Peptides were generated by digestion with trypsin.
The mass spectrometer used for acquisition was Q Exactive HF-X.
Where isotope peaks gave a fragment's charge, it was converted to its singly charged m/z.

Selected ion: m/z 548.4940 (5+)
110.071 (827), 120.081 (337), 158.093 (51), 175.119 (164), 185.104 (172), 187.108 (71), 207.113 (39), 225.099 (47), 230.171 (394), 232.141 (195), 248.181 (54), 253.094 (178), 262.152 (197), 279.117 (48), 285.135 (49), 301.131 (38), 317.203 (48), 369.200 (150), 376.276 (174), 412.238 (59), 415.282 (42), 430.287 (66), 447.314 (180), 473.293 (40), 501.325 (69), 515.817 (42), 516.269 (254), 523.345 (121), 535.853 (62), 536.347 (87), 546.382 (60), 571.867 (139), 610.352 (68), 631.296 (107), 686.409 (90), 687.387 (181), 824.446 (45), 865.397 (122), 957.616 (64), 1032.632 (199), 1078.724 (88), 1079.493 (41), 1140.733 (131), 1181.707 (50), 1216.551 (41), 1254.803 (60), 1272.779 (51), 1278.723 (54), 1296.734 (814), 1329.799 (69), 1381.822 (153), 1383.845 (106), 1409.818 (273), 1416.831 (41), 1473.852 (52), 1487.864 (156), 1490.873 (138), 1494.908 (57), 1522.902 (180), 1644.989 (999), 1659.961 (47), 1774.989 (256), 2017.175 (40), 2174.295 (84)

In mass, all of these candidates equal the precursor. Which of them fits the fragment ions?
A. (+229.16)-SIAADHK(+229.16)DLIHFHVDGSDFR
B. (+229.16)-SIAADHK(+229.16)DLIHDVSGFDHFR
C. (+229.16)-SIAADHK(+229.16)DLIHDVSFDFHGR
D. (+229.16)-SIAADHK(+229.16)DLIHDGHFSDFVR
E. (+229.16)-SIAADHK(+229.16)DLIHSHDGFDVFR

Answer: C

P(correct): 99%
Peak labels: 175.119 is y1, 232.141 is y2, 369.200 is y3, 185.104 is y3^2+, 516.269 is y4, 631.296 is y5, 865.397 is y7, 1079.493 is y9, 1216.551 is y10, 317.203 is b1, 430.287 is b2, 501.325 is b3, 687.387 is b5, 824.446 is b6, 1181.707 is b7, 1296.734 is b8, 1409.818 is b9, 1522.902 is b10, 1659.961 is b11, 1774.989 is b12, 158.093 is y1-NH3, 1278.723 is b8-H2O, 1381.822 is a9, 1494.908 is a10, 187.108 is int(VS), 225.099 is int(DH-CO), 253.094 is int(DH), 285.135 is int(FH), 473.293 is int(K(+229.16)D), 610.352 is int(DHK(+229.16)), 110.071 is H immonium, 120.081 is F immonium, 230.171 is intact tag